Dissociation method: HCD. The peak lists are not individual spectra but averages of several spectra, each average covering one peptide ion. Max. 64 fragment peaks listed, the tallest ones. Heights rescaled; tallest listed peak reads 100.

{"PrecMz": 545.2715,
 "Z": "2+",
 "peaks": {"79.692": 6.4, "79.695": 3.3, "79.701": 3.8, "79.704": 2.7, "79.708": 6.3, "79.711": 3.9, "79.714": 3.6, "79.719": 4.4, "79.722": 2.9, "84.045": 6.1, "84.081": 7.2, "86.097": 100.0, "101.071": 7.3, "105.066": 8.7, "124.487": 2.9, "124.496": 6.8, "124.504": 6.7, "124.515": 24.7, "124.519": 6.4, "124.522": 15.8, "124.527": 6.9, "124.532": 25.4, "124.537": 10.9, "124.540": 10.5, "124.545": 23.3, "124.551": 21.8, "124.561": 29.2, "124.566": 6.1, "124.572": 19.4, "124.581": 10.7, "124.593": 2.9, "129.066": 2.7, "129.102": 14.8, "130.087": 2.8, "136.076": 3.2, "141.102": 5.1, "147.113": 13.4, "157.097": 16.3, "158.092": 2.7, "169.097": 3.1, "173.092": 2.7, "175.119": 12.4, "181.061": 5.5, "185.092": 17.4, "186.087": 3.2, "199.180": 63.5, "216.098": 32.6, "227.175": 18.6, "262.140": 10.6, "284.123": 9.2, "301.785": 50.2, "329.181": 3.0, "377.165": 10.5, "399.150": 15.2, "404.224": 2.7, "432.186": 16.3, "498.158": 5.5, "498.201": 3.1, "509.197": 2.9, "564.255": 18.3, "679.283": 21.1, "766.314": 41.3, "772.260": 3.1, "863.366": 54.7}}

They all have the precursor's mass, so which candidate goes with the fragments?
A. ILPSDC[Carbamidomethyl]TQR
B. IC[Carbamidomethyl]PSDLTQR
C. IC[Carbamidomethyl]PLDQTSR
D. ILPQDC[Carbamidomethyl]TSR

Answer: A, ILPSDC[Carbamidomethyl]TQR.

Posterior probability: 0.99
Fragment assignments:
imm(Q-17) 84.045
imm(L/I) 86.097
imm(Q) 101.071
y1-17 158.092
y1 175.119
a2 199.180
b2 227.175
y3 404.224
y7^2 432.186
y4 564.255
y5 679.283
y6 766.314
y7 863.366